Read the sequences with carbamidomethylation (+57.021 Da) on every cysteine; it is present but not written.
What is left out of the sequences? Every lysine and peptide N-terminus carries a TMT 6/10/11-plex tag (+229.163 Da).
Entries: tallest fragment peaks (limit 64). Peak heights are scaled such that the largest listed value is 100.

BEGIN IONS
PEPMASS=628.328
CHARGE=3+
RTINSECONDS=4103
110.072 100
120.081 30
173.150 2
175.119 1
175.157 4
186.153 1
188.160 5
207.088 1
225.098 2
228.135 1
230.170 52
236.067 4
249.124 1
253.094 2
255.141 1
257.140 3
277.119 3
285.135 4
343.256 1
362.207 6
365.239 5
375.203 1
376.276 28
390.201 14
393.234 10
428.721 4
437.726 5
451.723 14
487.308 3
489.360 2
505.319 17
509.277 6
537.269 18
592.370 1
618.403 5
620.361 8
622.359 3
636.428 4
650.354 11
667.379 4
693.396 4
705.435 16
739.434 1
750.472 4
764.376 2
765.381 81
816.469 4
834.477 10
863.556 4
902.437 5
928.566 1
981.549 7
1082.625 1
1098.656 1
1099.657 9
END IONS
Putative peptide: CFLDHFESLEK [secure]
Modifications: only the fixed ones | Share of listed intensity explained: 82% | Bond coverage: 10 of 10 | Protein match: glutathione transferase (gstm.1, Q6PFJ6) | Location: 182-192 | Protein's organism: Danio rerio | Order not fixed by the main ion series: none
Fragment annotation: 376.28: y_1 +K | 505.32: y_2 +E | 618.40: y_3 +L | 705.44: y_4 +S | 834.48: y_5 +E | 981.55: y_6 +F | 390.20: b_1 +C | 537.27: b_2 +F | 650.35: b_3 +L | 765.38: b_4 +D | 902.44: b_5 +H | 451.72: b_5(2+) | 487.31: y_2-H2O | 816.47: y_5-H2O | 362.21: a_1 | 509.28: a_2 | 622.36: a_3 | 225.10: DH-CO internal | 249.12: FE-CO internal | 253.09: DH internal | 257.14: HF-CO internal | 277.12: FE internal | 285.14: HF internal | 110.07: immonium H | 120.08: immonium F | 230.17: whole tag

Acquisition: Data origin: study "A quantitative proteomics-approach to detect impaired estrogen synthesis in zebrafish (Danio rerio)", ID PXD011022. The analysed material came from Danio rerio. Sample details: material: liver; time: 21 days exposure. The proteins had been digested by trypsin. MS/MS acquired on Q Exactive.